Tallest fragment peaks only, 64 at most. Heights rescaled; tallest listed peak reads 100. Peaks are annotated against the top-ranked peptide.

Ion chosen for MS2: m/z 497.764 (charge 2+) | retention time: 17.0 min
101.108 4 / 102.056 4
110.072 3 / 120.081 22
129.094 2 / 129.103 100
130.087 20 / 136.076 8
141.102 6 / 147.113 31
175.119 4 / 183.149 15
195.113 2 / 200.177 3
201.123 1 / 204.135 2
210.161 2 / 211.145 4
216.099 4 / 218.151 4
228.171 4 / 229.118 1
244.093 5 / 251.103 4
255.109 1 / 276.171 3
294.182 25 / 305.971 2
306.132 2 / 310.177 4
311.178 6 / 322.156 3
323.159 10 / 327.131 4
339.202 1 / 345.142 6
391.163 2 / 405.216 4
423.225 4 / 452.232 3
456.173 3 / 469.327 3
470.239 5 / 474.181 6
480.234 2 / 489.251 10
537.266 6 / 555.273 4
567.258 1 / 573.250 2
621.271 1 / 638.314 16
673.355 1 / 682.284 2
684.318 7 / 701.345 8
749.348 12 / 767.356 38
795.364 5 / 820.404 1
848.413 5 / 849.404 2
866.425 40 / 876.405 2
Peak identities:
101.108,a(1)
102.056,imm(E)
120.081,imm(F)
129.103,y(1)-H2O
130.087,y(1)-NH3
147.113,y(1)
200.177,a(2)
201.123,VE-CO internal
210.161,b(2)-H2O
211.145,b(2)-NH3
216.099,TN internal
228.171,b(2)
229.118,VE internal
244.093,NE internal
276.171,y(2)-H2O
294.182,y(2)
327.131,ETN-H2O internal
339.202,b(3)-H2O
345.142,ETN internal
391.163,NEF internal
405.216,y(3)-H2O
423.225,y(3)
474.181,ETNE internal
489.251,prec-NH3^2+
537.266,y(4)
555.273,b(5)-NH3
638.314,y(5)
673.355,a(6)
684.318,b(6)-NH3
701.345,b(6)
749.348,y(6)-H2O
767.356,y(6)
848.413,b(7)
849.404,y(7)-NH3
866.425,y(7)
Ranking:
- KVETNEFK 99%
Modified residues: none
Chemical formula: C44H71N11O15
Theoretical neutral mass: 993.5131 Da
Intensity explained: 79%
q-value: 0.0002
Organism: Clostridioides difficile
Neutral mass: 993.513 Da
Stretches of unproven order: none

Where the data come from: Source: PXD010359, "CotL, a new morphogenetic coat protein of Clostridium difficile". The sample was obtained from Clostridioides difficile 630. Enzyme used for proteolysis: trypsin. Instrument: Q Exactive HF (fragmentation by HCD).